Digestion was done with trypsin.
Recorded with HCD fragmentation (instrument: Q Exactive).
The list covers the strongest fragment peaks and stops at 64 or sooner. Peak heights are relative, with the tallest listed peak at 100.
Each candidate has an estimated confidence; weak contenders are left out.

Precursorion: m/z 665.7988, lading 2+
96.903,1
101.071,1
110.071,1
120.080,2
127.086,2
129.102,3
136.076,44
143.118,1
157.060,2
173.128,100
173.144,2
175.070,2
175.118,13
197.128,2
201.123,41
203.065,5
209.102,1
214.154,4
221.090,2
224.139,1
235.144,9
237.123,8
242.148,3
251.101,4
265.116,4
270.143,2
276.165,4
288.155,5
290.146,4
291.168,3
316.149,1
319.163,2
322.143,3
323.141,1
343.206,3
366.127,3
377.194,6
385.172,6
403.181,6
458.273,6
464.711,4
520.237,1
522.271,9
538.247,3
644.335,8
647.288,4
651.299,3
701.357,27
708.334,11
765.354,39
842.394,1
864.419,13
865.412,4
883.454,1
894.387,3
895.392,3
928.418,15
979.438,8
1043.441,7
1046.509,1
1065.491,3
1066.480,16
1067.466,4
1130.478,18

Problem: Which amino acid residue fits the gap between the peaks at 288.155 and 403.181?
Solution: They sit 115.026 apart, and that matches aspartate (D) (residue mass 115.027).

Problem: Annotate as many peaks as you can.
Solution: {"y1 +R": 175.118, "y4 +SLM(ox)": 522.271, "y6 +GE": 708.334, "y7 +G": 765.354, "y8 +Y": 928.418, "y8 2+": 464.711, "y9 +D": 1043.441, "y10 +S": 1130.478, "b2 +SL": 201.123, "b3 +S": 288.155, "b4 +D": 403.181, "y4-CH4SO": 458.273, "y6-CH4SO": 644.335, "y7-CH4SO": 701.357, "y8-CH4SO": 864.419, "y10-CH4SO": 1066.480, "b3-H2O": 270.143, "b4-H2O": 385.172, "a2": 173.128, "internal SD-CO": 175.070, "internal SD": 203.065, "internal YG": 221.090, "internal LSD": 316.149, "internal SDY": 366.127, "imm(Y)": 136.076}

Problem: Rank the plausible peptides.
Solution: SLSDYGGESLM(ox)R
Match probability: 99%

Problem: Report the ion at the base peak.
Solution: Ion: a2. m/z: 173.128. Corresponds to the first 2 residues (SL), charge 1+, minus CO.